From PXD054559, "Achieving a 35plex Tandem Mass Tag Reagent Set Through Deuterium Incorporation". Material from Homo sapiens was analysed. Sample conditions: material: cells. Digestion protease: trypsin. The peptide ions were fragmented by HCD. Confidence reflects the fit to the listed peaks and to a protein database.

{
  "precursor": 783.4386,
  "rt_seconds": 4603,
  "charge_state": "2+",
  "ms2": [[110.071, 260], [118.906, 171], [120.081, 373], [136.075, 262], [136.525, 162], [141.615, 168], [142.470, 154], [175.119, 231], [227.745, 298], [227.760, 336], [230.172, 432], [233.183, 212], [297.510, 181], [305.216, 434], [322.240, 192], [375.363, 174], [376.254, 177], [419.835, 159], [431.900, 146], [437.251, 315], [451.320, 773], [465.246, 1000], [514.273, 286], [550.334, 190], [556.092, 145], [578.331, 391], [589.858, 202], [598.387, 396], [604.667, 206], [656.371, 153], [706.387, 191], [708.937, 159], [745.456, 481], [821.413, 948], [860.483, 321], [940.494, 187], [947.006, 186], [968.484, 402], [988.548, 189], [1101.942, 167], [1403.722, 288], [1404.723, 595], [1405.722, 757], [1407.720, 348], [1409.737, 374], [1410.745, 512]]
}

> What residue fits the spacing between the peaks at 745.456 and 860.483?
Observed 115.027, residue mass 115.027, matched to aspartate (D).

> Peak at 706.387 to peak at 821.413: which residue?
The separation is 115.026, consistent with aspartate (D) at residue mass 115.027.

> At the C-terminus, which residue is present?
Lysine, i.e. K.

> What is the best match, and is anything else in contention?
#1 [TMTpro]-C[Carbamidomethyl]IQDFFK[TMTpro] - confident

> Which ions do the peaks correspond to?
120.081 immonium F, 305.216 intact tag, 437.251 a(1), 451.320 y(1), 465.246 b(1), 550.334 a(2), 578.331 b(2), 598.387 y(2), 706.387 b(3), 745.456 y(3), 821.413 b(4), 860.483 y(4), 940.494 a(5), 968.484 b(5), 988.548 y(5)